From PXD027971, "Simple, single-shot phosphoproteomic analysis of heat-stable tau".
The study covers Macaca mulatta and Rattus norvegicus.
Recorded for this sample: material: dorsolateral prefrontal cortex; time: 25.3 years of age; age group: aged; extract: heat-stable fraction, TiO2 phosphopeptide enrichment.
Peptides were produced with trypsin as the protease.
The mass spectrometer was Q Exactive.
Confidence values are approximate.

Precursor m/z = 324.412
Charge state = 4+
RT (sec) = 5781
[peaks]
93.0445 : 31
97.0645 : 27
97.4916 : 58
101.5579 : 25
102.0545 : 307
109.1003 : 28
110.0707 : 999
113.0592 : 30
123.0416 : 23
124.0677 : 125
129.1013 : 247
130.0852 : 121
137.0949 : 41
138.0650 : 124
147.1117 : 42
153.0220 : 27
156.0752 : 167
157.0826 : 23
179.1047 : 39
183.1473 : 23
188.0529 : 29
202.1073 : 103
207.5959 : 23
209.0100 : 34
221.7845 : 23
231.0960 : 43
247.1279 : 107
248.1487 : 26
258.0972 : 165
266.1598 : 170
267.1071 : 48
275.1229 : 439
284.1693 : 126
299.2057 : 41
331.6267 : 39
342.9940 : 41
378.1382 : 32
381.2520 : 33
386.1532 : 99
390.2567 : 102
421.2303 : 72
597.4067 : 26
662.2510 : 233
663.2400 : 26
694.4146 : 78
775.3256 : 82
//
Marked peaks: 102.0545: imm E, 110.0707: imm H, 129.1013: y1-H2O, 130.0852: y1-NH3, 138.0650: b2^2, 147.1117: y1, 247.1279: a2, 258.0972: b4-H2O^2, 266.1598: y2-H2O, 267.1071: b4^2, 275.1229: b2, 284.1693: y2, 331.6267: b5^2, 386.1532: b3-H2O, 421.2303: y3, 662.2510: b5, 775.3256: b6
Match: HHEEEIVHHK
How sure: near certain
Modified residues: none
Formula: C56H83N19O17
Monoisotopic mass: 1293.6214 Da
Share of listed intensity explained: 72%
Bonds covered: 7 of 9
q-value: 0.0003
Protein's organism: Macaca mulatta